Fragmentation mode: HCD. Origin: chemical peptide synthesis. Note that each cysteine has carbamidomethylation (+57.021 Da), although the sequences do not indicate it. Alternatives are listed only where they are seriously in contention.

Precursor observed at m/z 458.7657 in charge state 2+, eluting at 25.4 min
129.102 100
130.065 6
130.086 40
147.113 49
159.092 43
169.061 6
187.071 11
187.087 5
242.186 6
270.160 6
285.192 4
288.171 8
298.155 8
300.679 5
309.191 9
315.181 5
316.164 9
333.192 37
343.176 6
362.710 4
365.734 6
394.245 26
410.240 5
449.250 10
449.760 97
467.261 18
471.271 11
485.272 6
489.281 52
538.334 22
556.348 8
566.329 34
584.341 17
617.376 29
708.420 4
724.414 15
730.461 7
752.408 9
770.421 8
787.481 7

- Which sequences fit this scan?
  EGLKGVWK (99%)

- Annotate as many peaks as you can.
  y1+	147.113
y2+	333.192
y4+	489.281
y5+	617.376
y5++	309.191
y6+	730.461
y6++	365.734
y7+	787.481
y7++	394.245
b2+	187.071
b5+	485.272
b6+	584.341
b7+	770.421
y1-H2O+	129.102
y1-NH3+	130.086
y2-H2O+	315.181
y2-NH3+	316.164
y4-H2O+	471.271
y5-NH3++	300.679
b2-H2O+	169.061
b4-H2O+	410.240
b5-H2O+	467.261
b6-H2O+	566.329
b7-H2O+	752.408
a6+	556.348
precursor-H2O++	449.760
internal LK	242.186
internal KGV	285.192
internal GVW	343.176
Imm-W	159.092

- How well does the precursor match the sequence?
  The mass error is -1.0 ppm, as the calculated m/z is 458.7662.

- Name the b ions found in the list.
  b2, b5, b6 and b7.

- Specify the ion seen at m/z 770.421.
  For m/z 770.421, the assignment is b7+: the first 7 residues (EGLKGVW), charge 1+.